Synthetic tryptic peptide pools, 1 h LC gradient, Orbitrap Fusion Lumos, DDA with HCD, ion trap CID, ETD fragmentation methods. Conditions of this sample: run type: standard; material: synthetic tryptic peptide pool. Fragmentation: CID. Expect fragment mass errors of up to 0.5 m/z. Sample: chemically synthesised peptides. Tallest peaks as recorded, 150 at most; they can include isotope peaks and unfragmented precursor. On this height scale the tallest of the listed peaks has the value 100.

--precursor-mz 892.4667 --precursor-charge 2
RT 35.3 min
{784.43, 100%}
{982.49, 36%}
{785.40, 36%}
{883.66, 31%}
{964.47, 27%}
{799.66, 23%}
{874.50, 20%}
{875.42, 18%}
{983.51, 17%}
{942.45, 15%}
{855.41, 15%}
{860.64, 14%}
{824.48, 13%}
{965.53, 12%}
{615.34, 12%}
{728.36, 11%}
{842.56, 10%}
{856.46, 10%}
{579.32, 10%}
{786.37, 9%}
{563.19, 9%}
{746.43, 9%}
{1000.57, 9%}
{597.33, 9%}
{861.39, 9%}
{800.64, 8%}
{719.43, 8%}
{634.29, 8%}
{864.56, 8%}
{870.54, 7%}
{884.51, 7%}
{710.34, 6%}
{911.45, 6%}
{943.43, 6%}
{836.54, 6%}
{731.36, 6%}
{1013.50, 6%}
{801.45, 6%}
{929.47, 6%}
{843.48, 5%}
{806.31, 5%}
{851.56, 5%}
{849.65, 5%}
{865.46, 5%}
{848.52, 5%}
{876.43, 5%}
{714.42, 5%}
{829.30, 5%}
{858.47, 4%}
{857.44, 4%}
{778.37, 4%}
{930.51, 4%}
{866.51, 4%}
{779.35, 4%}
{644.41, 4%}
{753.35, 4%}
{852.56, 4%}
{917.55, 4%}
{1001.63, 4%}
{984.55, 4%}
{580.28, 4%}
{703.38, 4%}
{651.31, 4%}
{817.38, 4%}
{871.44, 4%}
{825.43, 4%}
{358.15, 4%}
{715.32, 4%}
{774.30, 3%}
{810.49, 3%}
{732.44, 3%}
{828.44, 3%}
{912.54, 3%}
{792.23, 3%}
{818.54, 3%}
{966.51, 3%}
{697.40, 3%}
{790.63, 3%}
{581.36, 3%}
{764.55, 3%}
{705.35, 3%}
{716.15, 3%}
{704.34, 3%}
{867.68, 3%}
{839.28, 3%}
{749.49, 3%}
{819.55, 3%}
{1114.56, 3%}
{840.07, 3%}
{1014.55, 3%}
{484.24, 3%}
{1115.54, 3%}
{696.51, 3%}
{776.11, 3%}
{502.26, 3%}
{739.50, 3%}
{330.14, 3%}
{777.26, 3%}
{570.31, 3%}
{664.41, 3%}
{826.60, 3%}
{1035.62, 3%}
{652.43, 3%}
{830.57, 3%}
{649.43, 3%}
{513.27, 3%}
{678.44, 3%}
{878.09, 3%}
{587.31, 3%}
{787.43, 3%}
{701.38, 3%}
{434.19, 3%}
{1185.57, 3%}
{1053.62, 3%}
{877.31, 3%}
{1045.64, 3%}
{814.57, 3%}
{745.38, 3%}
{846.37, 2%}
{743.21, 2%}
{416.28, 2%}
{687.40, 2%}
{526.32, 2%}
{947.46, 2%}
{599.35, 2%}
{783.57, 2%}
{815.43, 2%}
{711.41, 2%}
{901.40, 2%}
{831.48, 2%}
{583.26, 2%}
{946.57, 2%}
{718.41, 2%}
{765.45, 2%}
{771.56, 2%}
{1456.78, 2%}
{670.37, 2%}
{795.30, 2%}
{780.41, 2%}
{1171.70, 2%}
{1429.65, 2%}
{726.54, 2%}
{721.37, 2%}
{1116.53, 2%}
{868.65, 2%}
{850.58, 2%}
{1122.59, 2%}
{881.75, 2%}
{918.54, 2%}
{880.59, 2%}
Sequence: SIDAVIATASAPPSSSPGR (probable, 90%)
PTMs: none
Molecular formula: C75H126N22O28
Bonds covered: 8 of 18
Precursor neutral mass: 1782.919 Da
Annotation: 416.28 = y4, 599.35 = b6, 687.40 = y7, 784.43 = y8, 785.40 = y8 isotope, 824.48 = b9-H2O, 825.43 = b9-H2O isotope, 842.56 = b9, 843.48 = b9 isotope, 855.41 = y9, 856.46 = y9 isotope, 883.66 = p-H2O++, 929.47 = b10, 930.51 = b10 isotope, 942.45 = y10, 943.43 = y10 isotope, 982.49 = b11-H2O, 983.51 = b11-H2O isotope, 1000.57 = b11, 1001.63 = b11 isotope, 1013.50 = y11, 1014.55 = y11 isotope, 1114.56 = y12, 1185.57 = y13